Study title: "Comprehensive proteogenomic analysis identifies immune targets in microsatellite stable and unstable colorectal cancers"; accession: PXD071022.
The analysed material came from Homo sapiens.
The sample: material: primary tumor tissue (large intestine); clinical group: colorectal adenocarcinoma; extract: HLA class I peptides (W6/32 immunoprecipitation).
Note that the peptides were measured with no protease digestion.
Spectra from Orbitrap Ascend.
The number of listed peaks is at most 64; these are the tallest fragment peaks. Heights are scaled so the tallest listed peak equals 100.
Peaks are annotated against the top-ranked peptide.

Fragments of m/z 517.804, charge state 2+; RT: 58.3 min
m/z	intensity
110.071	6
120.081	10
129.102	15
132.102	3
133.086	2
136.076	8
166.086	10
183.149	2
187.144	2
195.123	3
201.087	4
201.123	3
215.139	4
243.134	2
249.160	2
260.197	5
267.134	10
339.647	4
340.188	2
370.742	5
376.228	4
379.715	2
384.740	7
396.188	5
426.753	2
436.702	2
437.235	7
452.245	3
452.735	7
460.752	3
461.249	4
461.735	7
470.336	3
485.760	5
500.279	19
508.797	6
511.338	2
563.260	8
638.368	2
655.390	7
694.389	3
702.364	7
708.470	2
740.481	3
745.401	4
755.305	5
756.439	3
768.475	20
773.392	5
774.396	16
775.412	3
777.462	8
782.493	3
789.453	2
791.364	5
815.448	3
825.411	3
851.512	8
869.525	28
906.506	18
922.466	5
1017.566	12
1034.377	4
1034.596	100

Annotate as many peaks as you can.
y1 166.086 | y2 267.134 | y7 777.462 | y8 906.506 | b6 655.390 | b7 768.475 | b7^2 384.740 | b8 869.525 | b6-NH3 638.368 | b7-NH3^2 376.228 | b8-H2O 851.512 | b8-NH3^2 426.753 | a7 740.481 | p-H2O^2 508.797 | p 1034.596 | imm F 120.081

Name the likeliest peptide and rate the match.
KEARAVLTF [99%]